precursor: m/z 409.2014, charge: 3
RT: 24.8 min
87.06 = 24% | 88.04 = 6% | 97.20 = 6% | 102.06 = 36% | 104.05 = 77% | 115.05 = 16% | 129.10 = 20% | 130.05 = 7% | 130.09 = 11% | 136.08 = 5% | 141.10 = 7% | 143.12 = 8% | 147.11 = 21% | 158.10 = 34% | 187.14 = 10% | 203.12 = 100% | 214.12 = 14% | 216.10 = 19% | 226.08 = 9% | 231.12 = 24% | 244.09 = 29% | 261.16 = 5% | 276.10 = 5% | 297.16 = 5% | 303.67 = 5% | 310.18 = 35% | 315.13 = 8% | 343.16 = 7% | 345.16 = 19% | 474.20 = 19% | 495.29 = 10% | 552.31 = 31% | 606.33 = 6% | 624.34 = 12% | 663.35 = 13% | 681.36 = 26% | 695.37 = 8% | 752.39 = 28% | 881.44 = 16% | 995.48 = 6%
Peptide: MVNEAEK[GG]YK
Certainty: 99%
Competing matches: nothing close
Chemical formula: C52H84N14O18S; Monoisotopic mass: 1224.5809 Da; Error: +1.2 ppm; Matched intensity: 80%; Cleavages seen: 7 of 8; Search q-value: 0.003; Protein match: Heat shock protein hsp-1 (hsp-1, P09446); Position in protein: 519-527; Taxon: Caenorhabditis elegans; Measured neutral mass: 1224.582 Da; Residues whose order the peaks leave open: M1-V2
Fragment matches:
87.06 = 24% (N immonium) | 88.04 = 6% (unknown) | 97.20 = 6% (unknown) | 102.06 = 36% (E immonium) | 104.05 = 77% (M immonium) | 115.05 = 16% (unknown) | 129.10 = 20% (y1-H2O) | 130.05 = 7% (unknown) | 130.09 = 11% (y1-NH3) | 136.08 = 5% (Y immonium) | 141.10 = 7% (unknown) | 143.12 = 8% (unknown) | 147.11 = 21% (y1) | 158.10 = 34% (unknown) | 187.14 = 10% (unknown) | 203.12 = 100% (a2) | 214.12 = 14% (int VN) | 216.10 = 19% (int NE-CO) | 226.08 = 9% (int NE-H2O) | 231.12 = 24% (b2) | 244.09 = 29% (int NE) | 261.16 = 5% (unknown) | 276.10 = 5% (unknown) | 297.16 = 5% (unknown) | 303.67 = 5% (unknown) | 310.18 = 35% (y2) | 315.13 = 8% (int NEA) | 343.16 = 7% (int VNE) | 345.16 = 19% (b3) | 474.20 = 19% (b4) | 495.29 = 10% (unknown) | 552.31 = 31% (y3) | 606.33 = 6% (unknown) | 624.34 = 12% (unknown) | 663.35 = 13% (y4-H2O) | 681.36 = 26% (y4) | 695.37 = 8% (unknown) | 752.39 = 28% (y5) | 881.44 = 16% (y6) | 995.48 = 6% (y7)

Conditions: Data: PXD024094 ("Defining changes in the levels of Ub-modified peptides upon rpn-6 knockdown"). The sample analysed here came from Caenorhabditis elegans. Sample details: material: whole worms; genotype: wild type; time: day 5 of adulthood; extract: diGly (K-ε-GG) peptide enrichment; treatment: rpn-6 RNAi. Proteolysis was carried out with trypsin. Run on Q Exactive HF, fragmented with HCD.